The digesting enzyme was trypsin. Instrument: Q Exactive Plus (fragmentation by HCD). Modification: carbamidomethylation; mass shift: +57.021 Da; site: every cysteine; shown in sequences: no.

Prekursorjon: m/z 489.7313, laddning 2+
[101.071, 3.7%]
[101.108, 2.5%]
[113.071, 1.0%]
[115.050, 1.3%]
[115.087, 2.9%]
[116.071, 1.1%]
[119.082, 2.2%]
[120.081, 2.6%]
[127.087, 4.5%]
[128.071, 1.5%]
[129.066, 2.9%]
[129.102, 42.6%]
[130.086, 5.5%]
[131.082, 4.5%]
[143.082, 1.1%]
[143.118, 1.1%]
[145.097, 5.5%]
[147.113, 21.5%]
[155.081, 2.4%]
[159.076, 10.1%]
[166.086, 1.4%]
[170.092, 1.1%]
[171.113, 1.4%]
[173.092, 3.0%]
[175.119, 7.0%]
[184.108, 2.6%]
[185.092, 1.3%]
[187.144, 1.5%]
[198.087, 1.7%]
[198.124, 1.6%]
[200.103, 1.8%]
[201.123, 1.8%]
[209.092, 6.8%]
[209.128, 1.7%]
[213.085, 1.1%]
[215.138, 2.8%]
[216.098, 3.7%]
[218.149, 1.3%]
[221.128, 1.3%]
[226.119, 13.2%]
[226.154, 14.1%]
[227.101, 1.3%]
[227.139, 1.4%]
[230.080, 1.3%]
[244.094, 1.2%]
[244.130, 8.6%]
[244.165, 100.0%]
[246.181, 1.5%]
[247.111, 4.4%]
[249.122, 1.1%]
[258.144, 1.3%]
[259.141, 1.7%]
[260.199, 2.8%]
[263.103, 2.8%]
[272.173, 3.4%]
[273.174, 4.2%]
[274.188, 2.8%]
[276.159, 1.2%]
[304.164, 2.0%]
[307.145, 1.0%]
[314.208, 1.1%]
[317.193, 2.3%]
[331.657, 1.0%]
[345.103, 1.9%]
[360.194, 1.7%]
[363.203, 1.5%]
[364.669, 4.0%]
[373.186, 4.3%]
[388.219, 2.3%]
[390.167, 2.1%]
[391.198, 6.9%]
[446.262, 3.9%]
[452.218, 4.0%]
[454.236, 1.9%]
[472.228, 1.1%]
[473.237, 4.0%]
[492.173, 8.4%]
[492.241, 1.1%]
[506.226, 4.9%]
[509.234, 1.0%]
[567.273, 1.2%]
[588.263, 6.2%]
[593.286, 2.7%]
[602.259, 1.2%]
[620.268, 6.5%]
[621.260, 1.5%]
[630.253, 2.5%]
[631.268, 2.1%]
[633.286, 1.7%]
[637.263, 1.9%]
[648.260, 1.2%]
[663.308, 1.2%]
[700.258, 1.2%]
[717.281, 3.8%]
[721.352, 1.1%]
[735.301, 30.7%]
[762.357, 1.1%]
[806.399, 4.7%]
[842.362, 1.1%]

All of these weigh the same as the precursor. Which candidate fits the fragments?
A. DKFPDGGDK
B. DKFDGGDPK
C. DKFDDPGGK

B. How many b and y ions does each candidate match? 4 for A, 9 for B and 7 for C.

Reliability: confident, 99%
Fragment assignments: 147.113 (y1); 244.165 (y2); 473.237 (y5); 588.263 (y6); 244.130 (b2); 391.198 (b3); 506.226 (b4); 620.268 (b6); 735.301 (b7); 129.102 (y1-H2O); 130.086 (y1-NH3); 226.154 (y2-H2O); 227.139 (y2-NH3); 226.119 (b2-H2O); 227.101 (b2-NH3); 373.186 (b3-H2O); 602.259 (b6-H2O); 717.281 (b7-H2O); 363.203 (a3); 115.050 (internal GG); 185.092 (internal DP-CO); 213.085 (internal DP); 230.080 (internal DGG); 263.103 (internal FD); 345.103 (internal DGGD); 101.108 (Imm-K); 120.081 (Imm-F)